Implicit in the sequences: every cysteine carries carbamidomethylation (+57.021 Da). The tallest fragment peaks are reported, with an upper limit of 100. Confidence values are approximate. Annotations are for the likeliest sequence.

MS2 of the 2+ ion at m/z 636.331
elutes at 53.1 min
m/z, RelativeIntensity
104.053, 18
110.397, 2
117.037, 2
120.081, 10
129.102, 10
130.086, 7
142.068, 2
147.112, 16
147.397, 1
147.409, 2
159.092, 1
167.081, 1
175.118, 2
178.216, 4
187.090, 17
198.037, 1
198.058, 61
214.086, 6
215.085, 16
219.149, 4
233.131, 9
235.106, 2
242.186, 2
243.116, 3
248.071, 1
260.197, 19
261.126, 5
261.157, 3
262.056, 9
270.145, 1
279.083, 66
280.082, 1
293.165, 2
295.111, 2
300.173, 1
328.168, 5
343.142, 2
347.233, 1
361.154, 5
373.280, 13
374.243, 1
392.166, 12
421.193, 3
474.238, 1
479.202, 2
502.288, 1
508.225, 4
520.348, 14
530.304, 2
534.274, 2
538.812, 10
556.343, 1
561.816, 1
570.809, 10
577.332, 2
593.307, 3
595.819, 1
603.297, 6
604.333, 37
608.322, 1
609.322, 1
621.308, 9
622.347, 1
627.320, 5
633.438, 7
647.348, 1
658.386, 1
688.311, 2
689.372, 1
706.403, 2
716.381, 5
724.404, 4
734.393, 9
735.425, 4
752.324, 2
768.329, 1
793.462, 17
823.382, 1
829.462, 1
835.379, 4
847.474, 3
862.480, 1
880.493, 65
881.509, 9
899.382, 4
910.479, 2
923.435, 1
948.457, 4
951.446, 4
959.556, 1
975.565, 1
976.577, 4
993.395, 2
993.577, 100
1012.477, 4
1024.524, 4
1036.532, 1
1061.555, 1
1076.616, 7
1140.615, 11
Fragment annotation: 147.11 (y1); 260.20 (y2); 373.28 (y3); 520.35 (y4); 633.44 (y5); 793.46 (y6); 880.49 (y7); 993.58 (y8); 1140.62 (y9); 570.81 (y9 2+); 279.08 (b2); 392.17 (b3); 479.20 (b4); 899.38 (b7); 129.10 (y1-H2O); 130.09 (y1-NH3); 242.19 (y2-H2O); 862.48 (y7-H2O); 975.57 (y8-H2O); 1076.62 (y9-CH4SO); 538.81 (y9-CH4SO 2+); 215.09 (b2-CH4SO); 328.17 (b3-CH4SO); 688.31 (b6-CH4SO); 835.38 (b7-CH4SO); 948.46 (b8-CH4SO); 1061.56 (b9-CH4SO); 604.33 (parent-CH4SO 2+); 627.32 (parent-H2O 2+); 233.13 (int M(ox)L-CO); 248.07 (int SC); 261.13 (int M(ox)L); 261.16 (int LF); 343.14 (int LSC-H2O); 361.15 (int LSC); 374.24 (int LFL); 421.19 (int CLF); 474.24 (int LSCL); 508.23 (int SCLF); 534.27 (int CLFL); 104.05 (imm. M); 120.08 (imm. F); 280.08 (b2 isotope); 881.51 (y7 isotope)
Match: MM(ox)LSCLFLLK
Conf.: 98%
Elemental formula: C57H98N12O14S3; Neutral mass: 1270.647 Da
Likely also present: VFNWFSTLTR (2+), giving 175.12 (y1); 577.33 (y5); 724.40 (y6); 910.48 (y7); 1024.52 (y8)

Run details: Conditions of this sample: run type: standard; material: synthetic tryptic peptide pool. Fragmentation by HCD; spectra measured on Orbitrap Fusion ETD. No biological sample was used; the peptides were synthesised.